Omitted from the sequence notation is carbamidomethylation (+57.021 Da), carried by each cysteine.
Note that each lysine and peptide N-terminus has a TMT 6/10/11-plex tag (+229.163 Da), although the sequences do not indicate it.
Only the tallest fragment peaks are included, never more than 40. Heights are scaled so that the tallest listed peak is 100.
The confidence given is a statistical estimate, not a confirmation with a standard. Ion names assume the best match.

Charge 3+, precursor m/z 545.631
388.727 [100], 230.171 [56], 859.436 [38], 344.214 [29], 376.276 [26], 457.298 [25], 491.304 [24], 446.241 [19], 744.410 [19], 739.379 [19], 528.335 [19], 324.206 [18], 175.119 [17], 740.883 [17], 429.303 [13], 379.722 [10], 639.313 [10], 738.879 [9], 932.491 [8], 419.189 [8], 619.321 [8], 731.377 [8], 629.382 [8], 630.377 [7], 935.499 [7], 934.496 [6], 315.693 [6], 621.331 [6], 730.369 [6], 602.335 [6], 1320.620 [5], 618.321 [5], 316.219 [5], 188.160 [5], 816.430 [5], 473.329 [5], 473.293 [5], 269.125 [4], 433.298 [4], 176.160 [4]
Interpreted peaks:
230.171: whole tag
315.693: y3-NH3++
316.219: a1
324.206: y3++
344.214: b1
376.276: y1
379.722: y4-H2O++
388.727: y4++
429.303: a2
446.241: y5++
457.298: b2
473.293: y2-H2O
491.304: y2
528.335: b3
629.382: b4
630.377: y3-NH3
744.410: b5
859.436: b6
Best hit: NIATDDERDK [0.99]
Modifications: only the fixed ones | Cleavages seen: 9 of 9 | Taxon: Mus musculus | Measured neutral mass: 1633.871 Da | Specificity: one end was not made by the enzyme | Residues the ladder does not order: none

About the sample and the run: Sample organism: Mus musculus. Conditions of this sample: material: spinal cord, Triton X-100 insoluble fraction; extract: 0.5% Triton X-100 insoluble fraction. Proteins were digested with trypsin. The peptides were measured on Orbitrap Fusion Lumos.